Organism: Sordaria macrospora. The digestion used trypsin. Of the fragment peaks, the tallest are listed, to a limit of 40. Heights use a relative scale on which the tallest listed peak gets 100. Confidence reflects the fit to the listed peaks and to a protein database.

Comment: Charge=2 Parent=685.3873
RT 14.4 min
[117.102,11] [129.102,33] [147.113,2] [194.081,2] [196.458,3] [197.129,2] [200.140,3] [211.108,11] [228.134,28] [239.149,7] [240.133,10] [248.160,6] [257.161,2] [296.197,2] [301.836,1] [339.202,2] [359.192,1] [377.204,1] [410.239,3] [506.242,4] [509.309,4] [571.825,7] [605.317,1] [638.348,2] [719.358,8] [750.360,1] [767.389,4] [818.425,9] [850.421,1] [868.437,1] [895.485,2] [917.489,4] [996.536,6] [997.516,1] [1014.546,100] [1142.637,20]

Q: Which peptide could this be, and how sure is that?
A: VQKPVVNVEETK
Conf.: confident, 99%

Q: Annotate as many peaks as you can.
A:
y1: 147.11
y2: 248.16
y3: 377.20
y4: 506.24
y5: 605.32
y6: 719.36
y7: 818.43
y8: 917.49
y9: 1014.55
y10: 1142.64
y10++: 571.83
b2: 228.13
y1-H2O: 129.10
y3-H2O: 359.19
y9-H2O: 996.54
y9-NH3: 997.52
b2-NH3: 211.11
b3-NH3: 339.20
a2: 200.14
internal PV: 197.13
internal QK: 257.16
internal PVV: 296.20
internal PVVN: 410.24
internal PVVNV: 509.31
internal PVVNVE: 638.35

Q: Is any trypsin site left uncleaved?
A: No missed sites.

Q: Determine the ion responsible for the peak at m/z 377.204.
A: The ion at m/z 377.204 is y3, corresponding to the last 3 residues (ETK), charge 1+.

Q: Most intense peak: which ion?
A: m/z 1014.546 is due to y9, that is, the last 9 residues (PVVNVEETK), charge 1+.

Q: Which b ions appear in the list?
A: b2.